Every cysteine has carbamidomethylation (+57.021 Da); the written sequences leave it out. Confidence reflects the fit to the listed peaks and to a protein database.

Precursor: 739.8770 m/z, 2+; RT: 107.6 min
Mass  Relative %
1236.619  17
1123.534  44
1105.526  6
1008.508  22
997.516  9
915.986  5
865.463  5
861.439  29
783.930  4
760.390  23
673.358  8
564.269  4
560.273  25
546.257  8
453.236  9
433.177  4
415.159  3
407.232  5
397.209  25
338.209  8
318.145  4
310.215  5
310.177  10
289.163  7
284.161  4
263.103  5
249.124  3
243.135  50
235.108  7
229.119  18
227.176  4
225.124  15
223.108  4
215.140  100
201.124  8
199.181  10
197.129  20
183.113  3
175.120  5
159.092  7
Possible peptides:
  ELIDFTSLYSYK: almost certain
Modifications: none | Formula: C70H103N13O22 | Monoisotopic mass: 1477.7341 Da | Precursor mass error: +3.6 ppm | Explained intensity: 81% | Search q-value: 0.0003 | Protein: phytanoyl-CoA dioxygenase (692832, Q2F666) | Residues: 41-52 | Protein's organism: Bombyx mori | Precursor neutral mass: 1477.739 Da
Interpreted peaks:
310.177: y2
397.209: y3
560.273: y4
673.358: y5
760.390: y6
861.439: y7
1008.508: y8
1123.534: y9
1236.619: y10
243.135: b2
1105.526: y9-H2O
225.124: b2-H2O
338.209: b3-H2O
453.236: b4-H2O
215.140: a2
183.113: int SL-H2O
199.181: int LI-CO
201.124: int SL
227.176: int LI
229.119: int ID
235.108: int DF-CO
249.124: int FT
263.103: int DF

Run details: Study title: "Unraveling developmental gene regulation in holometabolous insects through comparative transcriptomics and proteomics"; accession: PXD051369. Species sampled: Bombyx mori. The sample: material: whole animal; time: pupa, day 3 post-pupation; stage: pupa. The proteins underwent trypsin digestion. Recorded with HCD fragmentation (instrument: Orbitrap Exploris 480).